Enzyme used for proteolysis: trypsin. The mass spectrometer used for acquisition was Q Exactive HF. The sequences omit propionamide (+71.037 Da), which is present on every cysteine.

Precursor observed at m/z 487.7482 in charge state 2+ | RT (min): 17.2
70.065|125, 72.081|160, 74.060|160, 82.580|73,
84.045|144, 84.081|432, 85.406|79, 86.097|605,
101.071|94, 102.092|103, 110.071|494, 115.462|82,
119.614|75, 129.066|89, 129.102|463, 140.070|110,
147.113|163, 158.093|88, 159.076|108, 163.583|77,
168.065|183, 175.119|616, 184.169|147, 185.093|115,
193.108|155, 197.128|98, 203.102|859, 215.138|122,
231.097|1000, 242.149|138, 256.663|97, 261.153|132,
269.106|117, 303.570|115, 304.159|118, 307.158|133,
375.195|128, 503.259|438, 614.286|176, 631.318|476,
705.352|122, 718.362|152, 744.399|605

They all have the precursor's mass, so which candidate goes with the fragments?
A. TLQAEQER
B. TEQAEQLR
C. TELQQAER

Which one? C, TELQQAER. Totals of matched b and y ions: 3 for A, 3 for B and 7 for C.

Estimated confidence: 99%
Fragment annotation:
- 175.12: y1 +R
- 304.16: y2 +E
- 375.20: y3 +A
- 503.26: y4 +Q
- 631.32: y5 +Q
- 744.40: y6 +L
- 231.10: b2 +TE
- 158.09: y1-NH3
- 614.29: y5-NH3
- 307.16: y5-H2O²⁺
- 74.06: a1
- 203.10: a2
- 242.15: LQ internal
- 84.05: Imm-E-H2O
- 86.10: Imm-L/I
- 101.07: Imm-Q